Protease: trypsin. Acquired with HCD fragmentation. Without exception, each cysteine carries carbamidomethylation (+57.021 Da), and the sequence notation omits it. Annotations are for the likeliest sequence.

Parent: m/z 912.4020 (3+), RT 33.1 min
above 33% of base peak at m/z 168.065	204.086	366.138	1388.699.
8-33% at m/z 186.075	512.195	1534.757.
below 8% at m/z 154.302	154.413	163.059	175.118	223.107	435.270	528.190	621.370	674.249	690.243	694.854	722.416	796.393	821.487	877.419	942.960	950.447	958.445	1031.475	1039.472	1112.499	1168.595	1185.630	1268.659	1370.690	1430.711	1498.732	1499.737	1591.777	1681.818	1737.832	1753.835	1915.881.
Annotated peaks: ox HexNAc-2H2O 168.065, y1 175.118, ox HexNAc-H2O 186.075, ox HexNAc 204.086, a2 223.107, ox HexHexNAc 366.138, y3 435.270, ox HexHexNAcFuc 512.195, ox Hex2HexNAc 528.190, y5 621.370, Y1++ 694.854, y6 722.416, Y2++ 796.393, y7 821.487, Y3++ 877.419, Y4++ 958.445, Y5++ 1039.472, Y0 1185.630, Y1 1388.699, Y1+Fuc 1534.757, Y2 1591.777, Y2+Fuc 1737.832, Y3 1753.835, Y4 1915.881
Suggested sequence: SYNVTSVLFR plus an N-glycan near 1550 Da; its composition is open
How sure: high